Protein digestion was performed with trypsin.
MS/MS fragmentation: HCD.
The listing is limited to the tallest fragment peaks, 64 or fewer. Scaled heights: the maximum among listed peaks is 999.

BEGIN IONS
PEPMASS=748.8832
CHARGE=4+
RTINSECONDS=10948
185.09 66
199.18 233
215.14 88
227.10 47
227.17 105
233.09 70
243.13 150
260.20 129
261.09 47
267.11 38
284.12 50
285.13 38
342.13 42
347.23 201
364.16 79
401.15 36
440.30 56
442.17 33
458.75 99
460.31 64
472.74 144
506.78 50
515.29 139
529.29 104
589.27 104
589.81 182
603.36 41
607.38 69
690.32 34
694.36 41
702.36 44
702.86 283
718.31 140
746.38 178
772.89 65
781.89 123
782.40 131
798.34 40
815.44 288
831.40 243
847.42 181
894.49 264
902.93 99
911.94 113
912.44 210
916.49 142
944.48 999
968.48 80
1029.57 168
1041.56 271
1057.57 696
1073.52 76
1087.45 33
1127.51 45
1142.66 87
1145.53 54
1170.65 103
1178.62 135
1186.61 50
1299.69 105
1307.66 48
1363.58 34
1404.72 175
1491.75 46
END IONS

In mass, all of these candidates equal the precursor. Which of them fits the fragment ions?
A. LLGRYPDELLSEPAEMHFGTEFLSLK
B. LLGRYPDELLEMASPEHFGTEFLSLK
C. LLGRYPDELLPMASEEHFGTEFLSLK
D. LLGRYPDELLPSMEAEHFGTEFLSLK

The answer is B. b and y ions matched to peaks: 19 for A, 27 for B, 20 for C and 20 for D.

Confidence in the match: 99%
Assignments: {"int(SP)": 185.09, "a2+": 199.18, "int(EL-CO)": 215.14, "int(PE)": 227.10, "b2+": 227.17, "int(EM-CO)": 233.09, "int(EL)": 243.13, "y2+": 260.20, "int(EM)": 261.09, "int(EH)": 267.11, "int(HF)": 285.13, "int(PDE)": 342.13, "y3+": 347.23, "int(PEH)": 364.16, "b4+": 440.30, "y4+": 460.31, "b8++": 472.74, "b9++": 529.29, "y10++": 589.81, "b5+": 603.36, "y5+": 607.38, "y12++": 702.86, "y13++": 746.38, "y14-H2O++": 772.89, "y14++": 781.89, "y14++ 13C": 782.40, "b7+": 815.44, "y15++": 847.42, "y8+": 894.49, "y16-H2O++": 902.93, "y16++": 911.94, "y16++ 13C": 912.44, "a8+": 916.49, "b8+": 944.48, "y17++": 968.48, "a9+": 1029.57, "y9+": 1041.56, "b9+": 1057.57, "a10+": 1142.66, "b10+": 1170.65, "y10+": 1178.62, "b11+": 1299.69, "y11+": 1307.66, "y12+": 1404.72, "y13+": 1491.75}